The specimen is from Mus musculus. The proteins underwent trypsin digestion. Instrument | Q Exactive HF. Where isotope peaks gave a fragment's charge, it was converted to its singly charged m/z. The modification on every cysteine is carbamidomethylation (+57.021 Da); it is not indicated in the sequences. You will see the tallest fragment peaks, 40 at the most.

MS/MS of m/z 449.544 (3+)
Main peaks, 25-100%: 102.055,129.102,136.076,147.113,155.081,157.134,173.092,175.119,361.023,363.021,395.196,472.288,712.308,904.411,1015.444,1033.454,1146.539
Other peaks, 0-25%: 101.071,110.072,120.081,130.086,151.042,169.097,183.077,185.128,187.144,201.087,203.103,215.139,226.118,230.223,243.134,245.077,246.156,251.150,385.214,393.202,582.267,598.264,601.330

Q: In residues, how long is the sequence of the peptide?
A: It contains 11 residues.

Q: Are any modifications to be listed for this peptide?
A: No, none.

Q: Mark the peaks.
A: 175.12 = y1, 246.16 = y2, 395.20 = y6^2+, 904.41 = y7, 1033.45 = y8, 1146.54 = y9, 201.09 = b2, 1015.44 = y8-H2O, 183.08 = b2-H2O, 102.06 = a1, 173.09 = a2

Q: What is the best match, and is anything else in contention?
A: EALEDEEERAR, almost certain, 99%

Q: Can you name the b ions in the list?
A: b2.

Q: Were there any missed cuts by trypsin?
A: Cleavage was missed after R9, for a total of 1.

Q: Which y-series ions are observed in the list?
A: y1, y2, y6, y7, y8 and y9.

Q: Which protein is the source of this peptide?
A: MAGE family member A13 (Magea13, Q99PA7), residues 282 to 292.